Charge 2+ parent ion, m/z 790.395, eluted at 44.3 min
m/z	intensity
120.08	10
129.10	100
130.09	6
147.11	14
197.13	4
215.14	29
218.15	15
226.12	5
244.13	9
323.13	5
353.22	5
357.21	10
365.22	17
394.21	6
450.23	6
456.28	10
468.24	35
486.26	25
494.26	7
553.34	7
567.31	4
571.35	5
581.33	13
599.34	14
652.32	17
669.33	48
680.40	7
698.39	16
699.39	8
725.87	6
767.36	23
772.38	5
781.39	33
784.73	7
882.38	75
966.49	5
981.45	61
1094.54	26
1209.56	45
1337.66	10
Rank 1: EIKDIVN[Deamidated]DSAEFAK
How sure: almost certain
Runners-up: nothing close
Chemical formula: C69H110N16O26
Intensity explained: 87%
Bond coverage: 11 of 13
From protein: Pyruvate dehydrogenase E1 component subunit alpha (pdhA, A1B8W4)
Protein's organism: Paracoccus denitrificans
Order not fixed by the main ion series: D8-A10
Peak labels:
- 120.08: imm F
- 129.10: y1-18
- 130.09: y1-17
- 147.11: y1
- 215.14: a2
- 218.15: y2
- 244.13: int. KD
- 353.22: b3-18
- 357.21: int. IKD
- 365.22: y3
- 456.28: int. KDIV
- 468.24: b4-18
- 486.26: b4
- 494.26: y4
- 581.33: b5-18
- 599.34: b5
- 669.33: y12(2+)
- 680.40: b6-18
- 725.87: y13(2+)
- 767.36: y7
- 781.39: p-18(2+)
- 882.38: y8
- 981.45: y9
- 1094.54: y10
- 1209.56: y11
- 1337.66: y12

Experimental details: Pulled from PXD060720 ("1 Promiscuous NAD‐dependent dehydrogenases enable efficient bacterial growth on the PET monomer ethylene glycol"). The sample was sourced from Paracoccus denitrificans SD1. For digestion, trypsin was used. Peptides were fragmented with HCD and the spectra were recorded on Orbitrap Exploris 480.